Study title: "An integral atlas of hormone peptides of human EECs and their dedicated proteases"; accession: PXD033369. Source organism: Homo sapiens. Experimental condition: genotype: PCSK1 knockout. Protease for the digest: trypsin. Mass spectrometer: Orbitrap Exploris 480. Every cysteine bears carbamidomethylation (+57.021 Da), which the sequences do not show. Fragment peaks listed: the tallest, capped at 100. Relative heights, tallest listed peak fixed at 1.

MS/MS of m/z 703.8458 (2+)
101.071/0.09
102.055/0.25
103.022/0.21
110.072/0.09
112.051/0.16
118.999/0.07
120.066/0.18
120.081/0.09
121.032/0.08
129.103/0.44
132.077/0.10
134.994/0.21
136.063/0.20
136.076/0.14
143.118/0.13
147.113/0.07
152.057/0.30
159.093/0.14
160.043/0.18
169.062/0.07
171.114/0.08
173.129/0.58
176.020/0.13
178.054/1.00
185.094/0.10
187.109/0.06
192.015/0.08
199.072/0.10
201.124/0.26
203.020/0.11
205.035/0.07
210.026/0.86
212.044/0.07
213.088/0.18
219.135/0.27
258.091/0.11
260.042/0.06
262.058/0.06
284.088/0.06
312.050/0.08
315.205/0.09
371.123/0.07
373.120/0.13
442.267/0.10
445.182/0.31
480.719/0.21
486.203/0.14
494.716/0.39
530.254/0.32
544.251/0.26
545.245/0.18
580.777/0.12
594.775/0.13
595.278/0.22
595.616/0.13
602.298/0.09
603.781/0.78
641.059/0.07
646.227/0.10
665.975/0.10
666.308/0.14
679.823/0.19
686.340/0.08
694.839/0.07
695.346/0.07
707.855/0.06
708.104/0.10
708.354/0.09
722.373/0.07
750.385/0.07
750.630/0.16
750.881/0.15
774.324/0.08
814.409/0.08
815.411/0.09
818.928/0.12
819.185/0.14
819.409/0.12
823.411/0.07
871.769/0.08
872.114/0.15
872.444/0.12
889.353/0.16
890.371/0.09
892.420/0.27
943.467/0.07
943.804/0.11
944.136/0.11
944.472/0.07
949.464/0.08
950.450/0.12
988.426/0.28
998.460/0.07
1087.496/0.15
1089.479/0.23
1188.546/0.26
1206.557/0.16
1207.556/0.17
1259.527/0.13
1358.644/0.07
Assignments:
| m/z | ion |
|---|---|
| 120.066 | y_1 |
| 219.135 | y_2 |
| 949.464 | y_8 |
| 1206.557 | y_10 |
| 603.781 | y_10++ |
| 201.124 | b_2 |
| 1089.479 | b_9 |
| 545.245 | b_9++ |
| 1188.546 | b_10 |
| 594.775 | b_10++ |
| 102.055 | y_1-H2O |
| 173.129 | a_2 |
| 694.839 | precursor-H2O++ |
| 373.120 | internal PCD |
| 442.267 | internal KDVV |
| 486.203 | internal LPCD |
| 695.346 | precursor-H2O++ isotope |
| 1207.556 | y_10 isotope |
Likeliest peptide: SLPCDICKDVVT, low
Neutral mass: 1405.677 Da